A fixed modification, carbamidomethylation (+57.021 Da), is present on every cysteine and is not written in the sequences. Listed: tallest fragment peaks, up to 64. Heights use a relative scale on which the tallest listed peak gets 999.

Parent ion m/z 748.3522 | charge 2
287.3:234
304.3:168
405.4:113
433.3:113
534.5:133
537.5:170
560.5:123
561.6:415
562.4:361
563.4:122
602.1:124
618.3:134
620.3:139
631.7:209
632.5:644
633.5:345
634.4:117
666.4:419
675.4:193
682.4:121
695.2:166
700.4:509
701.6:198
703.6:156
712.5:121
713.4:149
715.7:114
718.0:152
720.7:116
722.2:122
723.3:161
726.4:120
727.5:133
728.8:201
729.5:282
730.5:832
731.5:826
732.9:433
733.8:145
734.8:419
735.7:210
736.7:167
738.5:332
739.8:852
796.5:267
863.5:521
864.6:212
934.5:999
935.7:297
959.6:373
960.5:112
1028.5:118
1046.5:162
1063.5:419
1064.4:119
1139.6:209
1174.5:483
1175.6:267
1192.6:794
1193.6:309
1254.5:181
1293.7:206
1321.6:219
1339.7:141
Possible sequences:
1. FREEAYYSQFR (confidence 99%)
Modified residues: none; Molecular formula: C69H94N18O20; Protein's organism: Saccharomyces cerevisiae; Order taken from the database: F1-R2
Matched peaks: 287.3 (b2-17) | 304.3 (b2) | 405.4 (a3) | 433.3 (b3) | 534.5 (a4) | 537.5 (y4) | 682.4 (y5-18) | 700.4 (y5) | 739.8 (parent-18^2) | 796.5 (b6) | 863.5 (y6) | 864.6 (y6+i) | 934.5 (y7) | 935.7 (y7+i) | 959.6 (b7) | 960.5 (b7+i) | 1028.5 (b8-18) | 1046.5 (b8) | 1063.5 (y8) | 1064.4 (y8+i) | 1174.5 (b9) | 1175.6 (b9+i) | 1192.6 (y9) | 1193.6 (y9+i) | 1321.6 (b10)

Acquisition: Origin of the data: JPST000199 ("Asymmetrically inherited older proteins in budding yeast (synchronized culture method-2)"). The biological material was derived from Saccharomyces cerevisiae. Recorded for this sample: run type: fraction series; material: mother cells; time: one synchronized cell cycle from virgin G1 cells; fraction: 10. Digested with trypsin. These spectra were measured on LTQ Orbitrap. Expect fragment mass errors of up to 0.5 m/z.